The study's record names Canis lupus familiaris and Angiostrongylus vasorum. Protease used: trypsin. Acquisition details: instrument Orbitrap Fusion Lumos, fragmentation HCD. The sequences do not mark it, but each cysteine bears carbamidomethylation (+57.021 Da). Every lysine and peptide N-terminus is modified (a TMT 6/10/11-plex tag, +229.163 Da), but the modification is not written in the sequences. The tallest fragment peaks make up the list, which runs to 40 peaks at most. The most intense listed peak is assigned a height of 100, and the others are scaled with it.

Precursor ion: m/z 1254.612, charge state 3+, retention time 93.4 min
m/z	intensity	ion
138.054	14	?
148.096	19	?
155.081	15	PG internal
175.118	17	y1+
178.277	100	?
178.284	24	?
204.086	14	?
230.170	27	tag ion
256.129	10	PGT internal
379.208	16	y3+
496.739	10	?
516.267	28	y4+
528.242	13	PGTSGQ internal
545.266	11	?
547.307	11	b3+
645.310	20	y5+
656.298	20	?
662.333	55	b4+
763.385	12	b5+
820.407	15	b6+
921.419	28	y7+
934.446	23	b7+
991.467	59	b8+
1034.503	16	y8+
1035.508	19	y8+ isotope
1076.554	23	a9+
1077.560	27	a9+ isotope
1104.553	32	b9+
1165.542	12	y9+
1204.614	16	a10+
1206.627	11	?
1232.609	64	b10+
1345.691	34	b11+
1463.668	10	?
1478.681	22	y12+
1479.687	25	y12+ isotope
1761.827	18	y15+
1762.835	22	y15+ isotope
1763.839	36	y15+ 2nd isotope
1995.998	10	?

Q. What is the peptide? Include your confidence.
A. PGYDTGNGIQLPGTSGQQPSVGQQMIFEEHGFR
Estimated confidence: confident, 99%

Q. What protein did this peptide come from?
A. Fibronectin (A0A8C0RP51, Canis lupus), residues 1299 to 1331 (other genes whose proteins hold it: 2).